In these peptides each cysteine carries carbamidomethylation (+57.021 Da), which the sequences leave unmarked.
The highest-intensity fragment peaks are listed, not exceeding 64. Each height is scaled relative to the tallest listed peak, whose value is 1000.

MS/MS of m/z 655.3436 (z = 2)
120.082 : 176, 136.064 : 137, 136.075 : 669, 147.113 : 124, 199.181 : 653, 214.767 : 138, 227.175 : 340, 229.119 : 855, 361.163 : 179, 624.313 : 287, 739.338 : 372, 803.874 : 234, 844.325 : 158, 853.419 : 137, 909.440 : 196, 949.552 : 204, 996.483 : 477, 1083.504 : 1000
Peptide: LLSSGLDSFQSR
Probability correct: 0.90
Close rivals: none close
Monoisotopic mass: 1308.6674 Da
Cleavages seen: 5 of 11
Peptide ends: one end was not made by the enzyme
Peak labels: 120.082 -> immonium F; 199.181 -> a2; 227.175 -> b2; 229.119 -> int. LD; 361.163 -> y6-H2O²⁺; 624.313 -> y5; 739.338 -> y6; 909.440 -> y8; 996.483 -> y9; 1083.504 -> y10

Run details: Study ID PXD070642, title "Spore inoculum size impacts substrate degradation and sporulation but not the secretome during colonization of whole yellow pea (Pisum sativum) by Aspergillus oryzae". Species listed for the study: Lathyrus oleraceus and Aspergillus oryzae RIB40. Recorded for this sample: material: aqueous extract of colonized pea; time: 7 days; medium: whole yellow pea (solid-state fermentation). Cleavage enzyme: trypsin. Instrument of acquisition: Orbitrap Exploris 480.